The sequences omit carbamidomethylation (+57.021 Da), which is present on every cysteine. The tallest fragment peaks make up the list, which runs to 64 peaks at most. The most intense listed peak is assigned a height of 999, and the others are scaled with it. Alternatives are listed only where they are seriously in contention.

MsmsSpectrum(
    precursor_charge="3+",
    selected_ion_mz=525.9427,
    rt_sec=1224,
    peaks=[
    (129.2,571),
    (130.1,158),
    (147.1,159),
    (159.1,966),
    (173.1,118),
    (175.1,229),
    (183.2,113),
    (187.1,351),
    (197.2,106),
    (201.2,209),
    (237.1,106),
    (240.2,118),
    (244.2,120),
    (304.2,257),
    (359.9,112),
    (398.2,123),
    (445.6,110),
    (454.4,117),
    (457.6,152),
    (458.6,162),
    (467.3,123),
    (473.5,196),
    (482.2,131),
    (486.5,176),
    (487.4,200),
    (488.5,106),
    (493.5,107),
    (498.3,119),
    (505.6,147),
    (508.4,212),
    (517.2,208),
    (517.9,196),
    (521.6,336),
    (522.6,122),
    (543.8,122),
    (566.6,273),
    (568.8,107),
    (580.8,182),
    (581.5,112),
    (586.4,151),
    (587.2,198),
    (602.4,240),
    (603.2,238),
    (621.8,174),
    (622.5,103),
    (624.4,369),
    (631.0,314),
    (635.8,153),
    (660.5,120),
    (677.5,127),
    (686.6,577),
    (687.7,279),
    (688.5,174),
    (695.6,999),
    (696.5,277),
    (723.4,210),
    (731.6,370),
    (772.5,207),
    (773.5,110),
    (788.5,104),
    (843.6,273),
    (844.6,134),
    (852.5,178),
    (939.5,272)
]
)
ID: SVEECKAGLDAIKR - 0.99
Calculated monoisotopic mass: 1574.8086 Da | Intensity explained: 39% | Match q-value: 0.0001 | Protein match: Uncharacterized protein (A0A913Y5G4) | Position in protein: 224-237 | Species: Exaiptasia diaphana | Measured neutral mass: 1574.806 Da | Order taken from the database: S1-V2, G8-L9, I12-K13
Marked peaks:
- y1 +R, 175.1
- y4 +AIK, 487.4
- y4^2+, 244.2
- y5 +D, 602.4
- y7 +GL, 772.5
- y8 +A, 843.6
- y9^2+ +K, 486.5
- y10^2+ +C, 566.6
- y11^2+ +E, 631.0
- y12^2+ +E, 695.6
- b2 +SV, 187.1
- b11^2+, 580.8
- y12-H2O^2+, 686.6
- a2, 159.1
- y7 iso1, 773.5
- y8 iso1, 844.6

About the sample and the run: Biological source: Exaiptasia diaphana. Enzymatic digestion was performed using trypsin. Instrument used: Orbitrap Fusion Lumos. Fragmentation used: HCD. Fragment tolerance: 0.5 m/z.